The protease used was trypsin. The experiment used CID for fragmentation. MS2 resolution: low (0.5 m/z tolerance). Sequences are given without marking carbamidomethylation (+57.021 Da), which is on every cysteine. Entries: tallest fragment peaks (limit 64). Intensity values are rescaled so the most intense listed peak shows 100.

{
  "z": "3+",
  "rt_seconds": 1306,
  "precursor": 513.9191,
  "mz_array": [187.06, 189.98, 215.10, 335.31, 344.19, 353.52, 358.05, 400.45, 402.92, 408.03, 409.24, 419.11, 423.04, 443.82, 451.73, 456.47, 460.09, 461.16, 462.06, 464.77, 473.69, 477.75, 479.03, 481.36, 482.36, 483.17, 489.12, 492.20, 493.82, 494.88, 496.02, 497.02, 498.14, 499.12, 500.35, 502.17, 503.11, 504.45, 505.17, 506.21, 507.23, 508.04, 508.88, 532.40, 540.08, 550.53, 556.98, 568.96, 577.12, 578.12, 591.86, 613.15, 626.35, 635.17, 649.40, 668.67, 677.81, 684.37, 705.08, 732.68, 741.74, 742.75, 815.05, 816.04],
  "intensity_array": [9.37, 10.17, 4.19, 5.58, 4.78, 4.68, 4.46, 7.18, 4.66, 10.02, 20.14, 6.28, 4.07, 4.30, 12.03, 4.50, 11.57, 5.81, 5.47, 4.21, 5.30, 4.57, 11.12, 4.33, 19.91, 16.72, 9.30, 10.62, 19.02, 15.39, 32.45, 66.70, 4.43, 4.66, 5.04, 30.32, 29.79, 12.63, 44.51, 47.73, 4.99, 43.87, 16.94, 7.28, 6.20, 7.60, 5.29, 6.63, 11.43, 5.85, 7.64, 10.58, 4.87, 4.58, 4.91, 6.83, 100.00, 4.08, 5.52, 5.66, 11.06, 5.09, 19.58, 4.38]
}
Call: NKDPPPSVQDATDR
Confidence in the match: 0.95
Elemental formula: C63H102N20O25
Monoisotopic mass: 1538.7325 Da
Error: +1.9 ppm
Intensity explained: 14%
Bonds covered: 3 of 13
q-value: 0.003
Observed mass: 1538.735 Da
Fragment assignments: 577.12 (y5), 402.92 (y7++), 591.86 (y11++), 358.05 (b3), 482.36 (b9++), 409.24 (b8-H2O++), 215.10 (a2), 508.04 (precursor-H2O+++), 578.12 (y5 isotope)